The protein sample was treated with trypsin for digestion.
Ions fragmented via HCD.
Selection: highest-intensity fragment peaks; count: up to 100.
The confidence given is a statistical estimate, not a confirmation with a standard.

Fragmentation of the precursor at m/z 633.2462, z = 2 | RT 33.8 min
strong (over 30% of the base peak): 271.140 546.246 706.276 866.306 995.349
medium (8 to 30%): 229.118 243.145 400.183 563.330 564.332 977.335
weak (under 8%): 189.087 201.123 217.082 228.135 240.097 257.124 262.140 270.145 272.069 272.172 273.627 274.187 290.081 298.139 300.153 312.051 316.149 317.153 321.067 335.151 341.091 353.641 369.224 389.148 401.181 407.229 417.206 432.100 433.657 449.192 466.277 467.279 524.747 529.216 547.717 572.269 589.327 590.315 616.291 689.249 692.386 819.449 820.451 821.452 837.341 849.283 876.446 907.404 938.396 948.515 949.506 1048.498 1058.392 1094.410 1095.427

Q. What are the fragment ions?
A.
| m/z | ion |
|---|---|
| 335.151 | y2 +C(+57.02)R |
| 449.192 | y3 +N |
| 546.246 | y4 +P |
| 706.276 | y5 +C(+57.02) |
| 353.641 | y5 2+ |
| 866.306 | y6 +C(+57.02) |
| 433.657 | y6 2+ |
| 995.349 | y7 +E |
| 1094.410 | y8 +V |
| 547.717 | y8 2+ |
| 271.140 | b3 +(+43.01)-GAV |
| 400.183 | b4 +E |
| 529.216 | y4-NH3 |
| 689.249 | y5-NH3 |
| 849.283 | y6-NH3 |
| 977.335 | y7-H2O |
| 243.145 | a3 |
| 201.123 | int VE-CO |
| 229.118 | int VE |
| 272.069 | int EC(+57.02)-H2O |
| 290.081 | int EC(+57.02) |
| 300.153 | int AVE |
| 321.067 | int C(+57.02)C(+57.02) |
| 389.148 | int VEC(+57.02) |

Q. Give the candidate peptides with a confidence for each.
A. (+43.01)-GAVEC(+57.02)C(+57.02)PNC(+57.02)R
Chance of being right: 99%

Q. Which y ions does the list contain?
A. y2, y3, y4, y5, y6, y7 and y8.